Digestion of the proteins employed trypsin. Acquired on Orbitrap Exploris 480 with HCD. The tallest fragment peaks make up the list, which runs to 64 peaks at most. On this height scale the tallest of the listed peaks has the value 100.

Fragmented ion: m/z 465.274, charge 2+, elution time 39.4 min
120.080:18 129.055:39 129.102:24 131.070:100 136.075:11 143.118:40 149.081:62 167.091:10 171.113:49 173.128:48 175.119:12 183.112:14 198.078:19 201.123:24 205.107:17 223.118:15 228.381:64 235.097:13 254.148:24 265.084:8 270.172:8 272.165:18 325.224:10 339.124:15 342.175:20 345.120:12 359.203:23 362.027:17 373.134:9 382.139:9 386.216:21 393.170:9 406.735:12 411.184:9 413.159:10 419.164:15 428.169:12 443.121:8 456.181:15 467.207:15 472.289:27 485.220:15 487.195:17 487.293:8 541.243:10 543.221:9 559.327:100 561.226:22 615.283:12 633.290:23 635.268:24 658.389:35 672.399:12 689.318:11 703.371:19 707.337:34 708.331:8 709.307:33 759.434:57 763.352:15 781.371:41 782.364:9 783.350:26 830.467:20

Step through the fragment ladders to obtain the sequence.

The precursor is at m/z 465.274, its charge is 2+, and its neutral mass is 928.533 Da.

y ions read from the C-terminal end; the starting point is water plus a proton (19.018):
y? 359.203: +340.185 = a gap that this step does not resolve
y? 472.289: +113.086 = L/I
y? 559.327: +87.038 = S
y? 658.389: +99.062 = V
y? 759.434: +101.045 = T
y? 830.467: +71.033 = A
Going from the last y ion to the whole peptide (MH+): 99.07 = V

Series: b; read from: N-terminus; start: a proton (1.007):
b2 171.113: +170.106 = a gap consistent with A + V, or G + L/I
b3 272.165: +101.052 = T

Partial sequence: VATVSL[gap 340.185]. L = Leu or Ile.

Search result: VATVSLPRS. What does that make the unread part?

340.185 = PRS (calculated 340.186)
Calculated mass 928.534 Da; observed 928.533 Da.

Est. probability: 99%
Fragment matches:
  559.327 y5
  759.434 y7
  171.113 b2
  143.118 a2
  658.389 y6
  472.289 y4
  254.148 b3-H2O
  359.203 y3
  830.467 y8
  342.175 y3-NH3
  272.165 b3
  406.735 y8-H2O++